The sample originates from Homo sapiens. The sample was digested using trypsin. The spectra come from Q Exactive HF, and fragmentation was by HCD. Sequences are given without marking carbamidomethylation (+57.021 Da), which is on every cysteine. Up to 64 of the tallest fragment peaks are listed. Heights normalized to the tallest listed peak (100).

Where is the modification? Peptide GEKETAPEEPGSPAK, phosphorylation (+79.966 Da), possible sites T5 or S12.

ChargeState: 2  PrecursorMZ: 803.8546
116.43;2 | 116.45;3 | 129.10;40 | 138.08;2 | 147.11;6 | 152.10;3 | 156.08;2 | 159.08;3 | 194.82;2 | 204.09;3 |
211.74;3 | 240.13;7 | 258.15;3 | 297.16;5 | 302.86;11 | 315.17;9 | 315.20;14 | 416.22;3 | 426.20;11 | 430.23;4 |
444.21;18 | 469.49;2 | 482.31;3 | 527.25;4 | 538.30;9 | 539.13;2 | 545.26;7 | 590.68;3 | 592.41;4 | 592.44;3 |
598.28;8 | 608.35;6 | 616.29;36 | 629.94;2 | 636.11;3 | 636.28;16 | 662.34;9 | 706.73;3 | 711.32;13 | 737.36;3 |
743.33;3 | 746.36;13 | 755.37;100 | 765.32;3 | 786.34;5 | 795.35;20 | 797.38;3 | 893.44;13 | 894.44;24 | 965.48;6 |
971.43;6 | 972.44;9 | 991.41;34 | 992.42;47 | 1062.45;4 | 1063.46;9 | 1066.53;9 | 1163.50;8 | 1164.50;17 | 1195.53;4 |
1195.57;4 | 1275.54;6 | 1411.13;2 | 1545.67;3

Compatible with b6 at 616.29, y6 at 636.28 and y9 at 991.41: S12. Not compatible: T5. The peptide is GEKETAPEEPGS[Phospho]PAK; the site is S12.

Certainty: near certain
Matched peaks: y1-H2O at 129.10 | y1 at 147.11 | a2 at 159.08 | b3-H2O at 297.16 | b3 at 315.17 | y3 at 315.20 | a4 at 416.22 | b4-H2O at 426.20 | internal-KETA at 430.23 | b4 at 444.21 | b5-H2O at 527.25 | y6-H3PO4 at 538.30 | b5 at 545.26 | b6-H2O at 598.28 | b6 at 616.29 | y6 at 636.28 | y7 at 765.32 | y9-H3PO4 at 893.44 | b9 at 971.43 | y9 at 991.41 | y10 at 1062.45 | y11 at 1163.50